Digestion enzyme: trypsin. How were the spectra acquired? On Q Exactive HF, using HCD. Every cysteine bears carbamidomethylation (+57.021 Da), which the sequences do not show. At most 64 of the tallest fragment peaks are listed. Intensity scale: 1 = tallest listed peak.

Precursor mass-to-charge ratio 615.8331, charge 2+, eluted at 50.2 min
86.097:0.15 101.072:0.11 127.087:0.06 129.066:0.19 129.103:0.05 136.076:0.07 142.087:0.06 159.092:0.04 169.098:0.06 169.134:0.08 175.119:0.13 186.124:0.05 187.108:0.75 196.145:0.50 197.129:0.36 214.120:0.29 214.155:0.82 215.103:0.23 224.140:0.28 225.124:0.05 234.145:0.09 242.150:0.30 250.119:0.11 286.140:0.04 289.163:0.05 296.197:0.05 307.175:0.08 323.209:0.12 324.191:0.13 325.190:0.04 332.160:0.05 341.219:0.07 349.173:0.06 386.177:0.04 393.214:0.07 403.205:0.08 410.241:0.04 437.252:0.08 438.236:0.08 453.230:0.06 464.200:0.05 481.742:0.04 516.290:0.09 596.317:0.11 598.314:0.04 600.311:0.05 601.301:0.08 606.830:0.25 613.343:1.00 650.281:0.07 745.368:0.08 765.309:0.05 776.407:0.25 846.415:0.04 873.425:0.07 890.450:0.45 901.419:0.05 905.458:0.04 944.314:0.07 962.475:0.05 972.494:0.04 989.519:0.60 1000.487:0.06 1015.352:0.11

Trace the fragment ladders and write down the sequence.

Precursor m/z 615.8331 at 2+ works out to 1229.652 Da neutral mass.

Here is the y series, read from the C-terminus and starting from water plus a proton (19.018):
y1 175.119: +156.101 = R
y2 289.163: +114.044 = N
y3 403.205: +114.042 = N
y4 516.290: +113.085 = L/I
y5 613.343: +97.053 = P
y6 776.407: +163.064 = Y
y7 890.450: +114.043 = N
y8 989.519: +99.069 = V
From the last y ion up to MH+: 241.14 = possibly L/I + Q (order not shown)

b series (read from the N-terminus; start 1.007, a proton):
b2 242.150: +241.143 = possibly L/I + Q (order not shown)
b3 341.219: +99.069 = V

Reading, N- to C-terminus: <gap 241.143>VNYPLNNR (unresolved stretches are given as masses). L is written for L/I.

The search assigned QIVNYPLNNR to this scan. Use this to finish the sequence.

QI weighs 241.143, for the gap of 241.143.
Total: 1229.652 Da calculated, 1229.652 Da from the precursor.

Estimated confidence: firm
Matched peaks:
- 86.097: Imm-L/I
- 101.072: a(1)
- 136.076: Imm-Y
- 175.119: y(1)
- 186.124: internal-VN-CO
- 214.120: internal-VN
- 214.155: a(2)
- 224.140: b(2)-H2O
- 225.124: b(2)-NH3
- 242.150: b(2)
- 289.163: y(2)
- 307.175: y(5)^2
- 323.209: b(3)-H2O
- 324.191: b(3)-NH3
- 325.190: internal-PLN
- 341.219: b(3)
- 386.177: y(3)-NH3
- 403.205: y(3)
- 437.252: b(4)-H2O
- 438.236: b(4)-NH3
- 516.290: y(4)
- 596.317: y(5)-NH3
- 600.311: b(5)-H2O
- 601.301: b(5)-NH3
- 606.830: precursor-H2O^2
- 613.343: y(5)
- 776.407: y(6)
- 873.425: y(7)-NH3
- 890.450: y(7)
- 972.494: y(8)-NH3
- 989.519: y(8)